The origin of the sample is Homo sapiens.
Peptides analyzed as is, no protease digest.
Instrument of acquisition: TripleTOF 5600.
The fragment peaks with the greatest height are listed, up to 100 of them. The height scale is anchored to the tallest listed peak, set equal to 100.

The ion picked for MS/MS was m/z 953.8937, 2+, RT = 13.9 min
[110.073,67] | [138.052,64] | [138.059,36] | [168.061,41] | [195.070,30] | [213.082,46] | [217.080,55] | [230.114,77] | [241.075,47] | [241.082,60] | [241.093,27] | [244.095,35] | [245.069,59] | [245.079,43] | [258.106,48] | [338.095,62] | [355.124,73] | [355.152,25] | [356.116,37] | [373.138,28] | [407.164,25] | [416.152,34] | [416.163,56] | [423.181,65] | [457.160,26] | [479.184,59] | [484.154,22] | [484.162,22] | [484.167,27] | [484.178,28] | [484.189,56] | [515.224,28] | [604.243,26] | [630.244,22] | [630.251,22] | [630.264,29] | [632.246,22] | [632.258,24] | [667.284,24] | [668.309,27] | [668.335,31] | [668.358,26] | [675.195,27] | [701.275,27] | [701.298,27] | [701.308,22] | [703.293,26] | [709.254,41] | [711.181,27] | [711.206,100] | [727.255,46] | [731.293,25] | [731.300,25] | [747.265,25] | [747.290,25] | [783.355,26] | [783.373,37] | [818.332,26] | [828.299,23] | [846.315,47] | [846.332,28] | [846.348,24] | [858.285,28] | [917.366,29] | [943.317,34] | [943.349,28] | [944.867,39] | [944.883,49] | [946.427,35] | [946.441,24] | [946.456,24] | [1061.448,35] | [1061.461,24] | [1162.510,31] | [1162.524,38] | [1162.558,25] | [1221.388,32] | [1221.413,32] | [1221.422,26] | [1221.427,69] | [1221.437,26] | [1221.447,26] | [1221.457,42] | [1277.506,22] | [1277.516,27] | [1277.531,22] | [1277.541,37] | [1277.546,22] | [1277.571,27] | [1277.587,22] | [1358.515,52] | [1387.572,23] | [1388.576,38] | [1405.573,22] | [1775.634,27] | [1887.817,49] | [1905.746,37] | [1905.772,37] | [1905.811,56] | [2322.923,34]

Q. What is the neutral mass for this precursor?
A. The neutral mass is 1905.773 Da, from (m/z − 1.00728) × 2.

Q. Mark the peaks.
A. [(230.11, "a2"), (355.12, "b3-H2O"), (110.07, "immonium H"), (241.08, "b2-NH3"), (1358.52, "b11-H2O"), (944.88, "precursor-H2O++"), (258.11, "b2"), (846.32, "b7"), (727.26, "b6-H2O"), (1388.58, "y13-NH3"), (356.12, "b3-NH3"), (1061.45, "y10"), (244.10, "internal-ADG"), (946.43, "y9"), (943.32, "b8-H2O"), (416.15, "internal-YDH"), (668.34, "y7"), (1162.51, "y11"), (630.26, "y12-H2O++"), (515.22, "internal-YDHV"), (373.14, "b3"), (484.17, "b4-H2O"), (1775.63, "b16"), (703.29, "y13++"), (1221.42, "b10-H2O"), (783.36, "y8"), (828.30, "b7-H2O"), (1387.57, "y13-H2O"), (630.24, "b5"), (1405.57, "y13"), (1277.53, "y12")]

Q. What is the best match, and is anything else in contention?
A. QEDEQDTDYDHVADGGL
Confidence in the match: almost certain, 99%